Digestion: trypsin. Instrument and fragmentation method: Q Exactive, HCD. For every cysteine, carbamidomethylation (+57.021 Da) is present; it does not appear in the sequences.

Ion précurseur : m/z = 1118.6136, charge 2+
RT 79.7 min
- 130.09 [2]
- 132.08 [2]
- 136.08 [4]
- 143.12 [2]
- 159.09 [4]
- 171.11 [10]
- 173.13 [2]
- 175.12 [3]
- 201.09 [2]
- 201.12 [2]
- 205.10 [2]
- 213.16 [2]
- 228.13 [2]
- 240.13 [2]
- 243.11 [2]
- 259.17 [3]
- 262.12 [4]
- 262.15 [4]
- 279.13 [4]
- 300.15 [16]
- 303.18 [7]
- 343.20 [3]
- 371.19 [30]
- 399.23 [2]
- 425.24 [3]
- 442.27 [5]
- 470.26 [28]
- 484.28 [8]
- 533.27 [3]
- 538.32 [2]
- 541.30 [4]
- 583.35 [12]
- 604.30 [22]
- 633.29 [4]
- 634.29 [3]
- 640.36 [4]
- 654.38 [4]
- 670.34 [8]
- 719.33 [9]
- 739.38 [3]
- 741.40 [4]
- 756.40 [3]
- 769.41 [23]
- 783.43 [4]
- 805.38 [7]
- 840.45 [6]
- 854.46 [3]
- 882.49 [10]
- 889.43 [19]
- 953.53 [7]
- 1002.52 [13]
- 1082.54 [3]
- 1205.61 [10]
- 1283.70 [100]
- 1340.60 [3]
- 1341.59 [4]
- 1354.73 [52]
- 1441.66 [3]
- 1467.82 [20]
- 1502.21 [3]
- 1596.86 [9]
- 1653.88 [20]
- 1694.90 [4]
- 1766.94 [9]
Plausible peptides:
1. AVEAVLGEIAPAIIGIDATEQR (0.99)
Formula: C98H166N26O33 | Calculated mass: 2235.2111 Da | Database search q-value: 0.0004 | Observed mass: 2235.213 Da | Residues the ladder does not order: A1-V2, P11-I13, G15-I16, T19-E20
Fragment ions:
  1283.70 y12
  1354.73 y13
  371.19 b4
  470.26 b5
  769.41 b8
  604.30 y5
  1467.82 y14
  1653.88 y16
  889.43 y8
  300.15 b3
  1002.52 y9
  583.35 b6
  882.49 b9
  171.11 b2
  1596.86 y15
  719.33 y6
  1766.94 y17
  303.18 y2
  953.53 b10
  640.36 b7
  533.27 y4
  343.20 a4
  175.12 y1
  201.09 int(EA)
  399.23 int(VEAV)
  240.13 int(APA)
  143.12 a2
  213.16 int(VL)